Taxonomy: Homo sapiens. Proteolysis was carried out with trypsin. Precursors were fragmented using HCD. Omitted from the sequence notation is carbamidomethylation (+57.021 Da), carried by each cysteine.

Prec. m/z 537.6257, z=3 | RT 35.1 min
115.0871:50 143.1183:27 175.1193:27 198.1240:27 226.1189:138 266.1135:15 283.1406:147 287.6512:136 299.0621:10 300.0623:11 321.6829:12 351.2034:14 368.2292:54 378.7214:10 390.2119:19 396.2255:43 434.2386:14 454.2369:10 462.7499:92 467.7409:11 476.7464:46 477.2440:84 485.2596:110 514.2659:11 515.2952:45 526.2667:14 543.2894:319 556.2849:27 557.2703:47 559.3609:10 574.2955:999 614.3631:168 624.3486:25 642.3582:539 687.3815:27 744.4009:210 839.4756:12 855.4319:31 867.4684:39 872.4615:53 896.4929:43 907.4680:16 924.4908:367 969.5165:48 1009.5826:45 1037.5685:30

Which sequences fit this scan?
RGLSEVPQGIPSNTR
Match confidence: 99%

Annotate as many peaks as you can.
y1 +R = 175.1193 | y3 +NT = 390.2119 | y4 +S = 477.2440 | y5 +P = 574.2955 | y5++ = 287.6512 | y6 +I = 687.3815 | y7 +G = 744.4009 | y8 +Q = 872.4615 | y9 +P = 969.5165 | y9++ = 485.2596 | b5 = 543.2894 | b6 +V = 642.3582 | b6++ = 321.6829 | b8 +PQ = 867.4684 | b8++ = 434.2386 | b9 +G = 924.4908 | b9++ = 462.7499 | b10 +I = 1037.5685 | y5-H2O = 556.2849 | y5-NH3 = 557.2703 | y8-NH3 = 855.4319 | y9-NH3++ = 476.7464 | b5-NH3 = 526.2667 | b6-H2O = 624.3486 | b9-NH3 = 907.4680 | b9-NH3++ = 454.2369 | a5 = 515.2952 | a6 = 614.3631 | a8 = 839.4756 | a9 = 896.4929 | a10 = 1009.5826 | PQ-CO internal = 198.1240 | PQ internal = 226.1189 | PQG internal = 283.1406 | PQGI internal = 396.2255

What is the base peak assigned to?
The peak at m/z 574.2955 belongs to y5, i.e. the last 5 residues (PSNTR), charge 1+.

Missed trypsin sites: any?
1 missed, following R1.

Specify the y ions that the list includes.
y1, y3, y4, y5, y6, y7, y8 and y9.